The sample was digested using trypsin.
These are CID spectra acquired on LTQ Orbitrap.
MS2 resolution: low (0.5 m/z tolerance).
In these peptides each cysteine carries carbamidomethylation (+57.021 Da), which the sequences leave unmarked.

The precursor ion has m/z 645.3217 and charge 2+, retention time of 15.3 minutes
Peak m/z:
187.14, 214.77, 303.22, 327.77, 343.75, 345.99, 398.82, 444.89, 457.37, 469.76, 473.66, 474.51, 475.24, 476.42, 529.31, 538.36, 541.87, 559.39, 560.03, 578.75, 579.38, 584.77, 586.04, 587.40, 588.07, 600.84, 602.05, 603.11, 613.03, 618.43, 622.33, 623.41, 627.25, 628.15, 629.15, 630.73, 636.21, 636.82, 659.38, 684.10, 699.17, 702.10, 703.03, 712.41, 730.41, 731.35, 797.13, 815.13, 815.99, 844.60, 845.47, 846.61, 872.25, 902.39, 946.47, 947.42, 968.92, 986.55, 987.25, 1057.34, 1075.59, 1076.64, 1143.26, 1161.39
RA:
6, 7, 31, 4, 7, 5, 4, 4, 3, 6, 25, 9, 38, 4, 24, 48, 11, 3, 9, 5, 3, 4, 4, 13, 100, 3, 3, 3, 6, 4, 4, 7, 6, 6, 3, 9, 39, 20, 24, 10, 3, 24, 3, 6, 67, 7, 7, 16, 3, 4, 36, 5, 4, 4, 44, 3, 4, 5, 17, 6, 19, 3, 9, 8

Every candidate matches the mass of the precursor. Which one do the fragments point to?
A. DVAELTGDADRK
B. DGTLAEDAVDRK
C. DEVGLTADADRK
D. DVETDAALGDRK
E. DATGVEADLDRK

The answer is D, DVETDAALGDRK. Ion matches (b and y): 9 for A, 9 for B, 9 for C, 19 for D and 8 for E.

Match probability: 99%
Fragment assignments: a_2 187.14, y_2 303.22, y_9++ 473.66, y_4 475.24, y_4 13C 476.42, y_10-H2O++ 529.31, y_10++ 538.36, b_5-H2O 541.87, b_5 560.03, y_5 or y_11++ 588.07, b_6-H2O 613.03, parent-H2O++ 636.21, y_6 659.38, b_7-H2O 684.10, b_7 702.10, b_7 13C 703.03, y_7-H2O 712.41, y_7 730.41, y_7 13C 731.35, b_8-H2O 797.13, b_8 815.13, b_8 13C 815.99, y_8 845.47, y_8 13C 846.61, b_9 872.25, y_9 946.47, y_9 13C 947.42, b_10 987.25, y_10-H2O 1057.34, y_10 1075.59, y_10 13C 1076.64, b_11 1143.26